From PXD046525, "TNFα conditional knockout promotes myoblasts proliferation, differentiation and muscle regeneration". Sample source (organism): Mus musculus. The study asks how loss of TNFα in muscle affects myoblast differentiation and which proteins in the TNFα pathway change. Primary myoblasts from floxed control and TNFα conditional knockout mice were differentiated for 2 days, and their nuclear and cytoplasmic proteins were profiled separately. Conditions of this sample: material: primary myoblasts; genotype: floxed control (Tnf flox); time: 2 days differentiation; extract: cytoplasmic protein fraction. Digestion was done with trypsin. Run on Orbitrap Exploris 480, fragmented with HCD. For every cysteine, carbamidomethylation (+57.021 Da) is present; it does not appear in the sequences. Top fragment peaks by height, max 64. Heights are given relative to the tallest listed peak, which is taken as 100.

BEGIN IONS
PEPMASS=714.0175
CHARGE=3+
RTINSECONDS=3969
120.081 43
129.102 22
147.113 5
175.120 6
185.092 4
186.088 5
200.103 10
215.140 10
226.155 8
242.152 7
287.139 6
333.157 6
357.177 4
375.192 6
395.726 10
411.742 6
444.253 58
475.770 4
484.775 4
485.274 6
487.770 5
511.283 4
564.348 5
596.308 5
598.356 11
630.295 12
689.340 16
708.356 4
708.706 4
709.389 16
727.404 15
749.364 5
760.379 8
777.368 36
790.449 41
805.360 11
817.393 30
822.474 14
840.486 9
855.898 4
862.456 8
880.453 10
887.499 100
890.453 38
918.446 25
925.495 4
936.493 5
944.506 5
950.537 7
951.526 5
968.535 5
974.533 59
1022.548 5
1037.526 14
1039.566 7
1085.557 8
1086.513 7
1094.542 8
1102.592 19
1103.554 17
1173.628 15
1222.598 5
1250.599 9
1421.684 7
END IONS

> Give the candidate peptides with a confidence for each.
FRPDNFIFGQTGAGNNWAK
Confidence: secure

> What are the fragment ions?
{"147.11": "y1", "689.34": "y6", "760.38": "y7", "817.39": "y8", "918.45": "y9", "1250.60": "y12", "630.30": "b5", "777.37": "b6", "890.45": "b7", "1037.53": "b8", "1094.54": "b9", "1222.60": "b10", "129.10": "y1-H2O", "1086.51": "y11-NH3", "862.46": "a7", "186.09": "internal-GAG", "333.16": "internal-FGQ", "120.08": "immonium F"}

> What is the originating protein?
Tubulin beta-6 chain (Tubb6, Q922F4), residues 85 to 103.